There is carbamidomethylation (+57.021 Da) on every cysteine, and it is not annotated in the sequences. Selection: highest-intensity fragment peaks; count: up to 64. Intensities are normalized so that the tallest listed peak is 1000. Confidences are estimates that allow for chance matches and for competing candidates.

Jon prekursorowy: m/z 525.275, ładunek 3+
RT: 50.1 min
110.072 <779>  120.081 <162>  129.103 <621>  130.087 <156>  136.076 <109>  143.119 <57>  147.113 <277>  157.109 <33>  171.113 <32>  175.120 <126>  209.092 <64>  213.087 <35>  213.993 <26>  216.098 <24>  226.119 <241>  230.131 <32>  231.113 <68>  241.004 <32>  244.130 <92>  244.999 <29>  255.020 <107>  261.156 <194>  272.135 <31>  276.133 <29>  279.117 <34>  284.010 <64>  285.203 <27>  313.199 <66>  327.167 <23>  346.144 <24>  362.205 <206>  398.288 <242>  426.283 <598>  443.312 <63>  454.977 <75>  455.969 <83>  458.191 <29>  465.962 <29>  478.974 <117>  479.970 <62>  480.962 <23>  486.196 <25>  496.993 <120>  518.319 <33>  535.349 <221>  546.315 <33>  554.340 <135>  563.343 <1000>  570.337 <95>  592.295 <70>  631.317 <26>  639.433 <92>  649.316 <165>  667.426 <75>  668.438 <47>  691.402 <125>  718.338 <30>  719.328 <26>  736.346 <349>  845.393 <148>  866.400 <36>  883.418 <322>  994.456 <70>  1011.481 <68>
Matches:
- RGVLHQFSGTETNK: 99%
Modified residues: none | Molecular formula: C67H108N22O22 | Calculated monoisotopic mass: 1572.8009 Da | Intensity explained: 71% | Bond coverage: 10 of 13 | Source protein: Adenylate kinase 4, mitochondrial (AK4, P27144) | Species: Homo sapiens | Measured neutral mass: 1572.803 Da
Matched peaks: {"immonium H": 110.072, "immonium F": 120.081, "y1-18": 129.103, "y1-17": 130.087, "y1": 147.113, "int TN": 216.098, "y2-17": 244.130, "y2": 261.156, "int QF": 276.133, "a3": 285.203, "b3": 313.199, "y3": 362.205, "a4": 398.288, "b4": 426.283, "a5": 535.349, "b5-17": 546.315, "b5": 563.343, "y5": 592.295, "y11^2": 631.317, "y6": 649.316, "b6": 691.402, "y7-18": 718.338, "y7-17": 719.328, "y7": 736.346, "y8": 883.418, "y9-17": 994.456, "y9": 1011.481}

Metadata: The sample was sourced from Homo sapiens. Method study testing whether an ultra-tolerant (±500 Da) Sequest database search can assign the many unmatched MS/MS spectra in shotgun proteomics as peptides carrying known or unknown modifications. A deep HEK293T cell proteome dataset, fractionated into 12 fractions each acquired twice, served as test data. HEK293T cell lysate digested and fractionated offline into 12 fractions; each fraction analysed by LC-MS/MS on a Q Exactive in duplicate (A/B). The sample: strain: HEK293T; material: cells; method: Q Exactive, data-dependent MS/MS. Dissociation method: HCD.